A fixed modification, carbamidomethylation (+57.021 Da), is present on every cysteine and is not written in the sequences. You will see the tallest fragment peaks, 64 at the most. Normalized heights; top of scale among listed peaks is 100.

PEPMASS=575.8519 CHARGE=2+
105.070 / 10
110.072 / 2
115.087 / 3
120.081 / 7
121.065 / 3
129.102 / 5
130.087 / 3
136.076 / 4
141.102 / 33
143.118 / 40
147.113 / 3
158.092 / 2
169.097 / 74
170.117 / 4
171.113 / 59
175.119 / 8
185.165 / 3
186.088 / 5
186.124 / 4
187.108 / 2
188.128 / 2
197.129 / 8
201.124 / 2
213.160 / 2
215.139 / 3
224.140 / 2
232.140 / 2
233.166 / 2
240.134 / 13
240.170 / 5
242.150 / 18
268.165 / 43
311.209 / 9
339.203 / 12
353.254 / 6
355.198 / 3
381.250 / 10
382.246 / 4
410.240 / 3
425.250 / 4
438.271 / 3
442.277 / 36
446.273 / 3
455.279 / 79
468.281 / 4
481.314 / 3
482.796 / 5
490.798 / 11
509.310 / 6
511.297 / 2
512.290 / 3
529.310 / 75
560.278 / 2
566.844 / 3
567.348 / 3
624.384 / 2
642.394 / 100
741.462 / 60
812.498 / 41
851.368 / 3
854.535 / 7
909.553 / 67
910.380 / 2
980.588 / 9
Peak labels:
175.12,y1
232.14,y2
442.28,y4
529.31,y5
642.39,y6
741.46,y7
812.50,y8
909.55,y9
455.28,y9^2
980.59,y10
490.80,y10^2
171.11,b2
242.15,b3
339.20,b4
410.24,b5
509.31,b6
158.09,y1-NH3
425.25,y4-NH3
511.30,y5-H2O
624.38,y6-H2O
446.27,y9-H2O^2
224.14,b3-H2O
143.12,a2
311.21,a4
382.25,a5
481.31,a6
566.84,precursor-H2O^2
141.10,internal AP-CO
169.10,internal AP
185.17,internal VL-CO
201.12,internal LS
213.16,internal VL
240.13,internal APA
268.17,internal PAV
355.20,internal SPLG
381.25,internal PAVL
468.28,internal PAVLS
567.35,precursor-H2O^2+i
Hits:
  GIAPAVLSPLGR (prob. 99%)
Precursor mass error: +2.0 ppm | Explained intensity: 89% | Bond coverage: 9 of 11 | Protein match: Gamma-glutamyl phosphate reductase (proA, Q2SZ88) | Position in protein: 269-280 | Protein's organism: Burkholderia thailandensis

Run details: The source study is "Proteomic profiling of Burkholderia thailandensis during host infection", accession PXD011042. The study's record names Homo sapiens and Burkholderia thailandensis. Sample details: extract: total lysate (input); fraction: gel band 9. Proteins were cut into peptides with trypsin. Spectrometer: Q Exactive.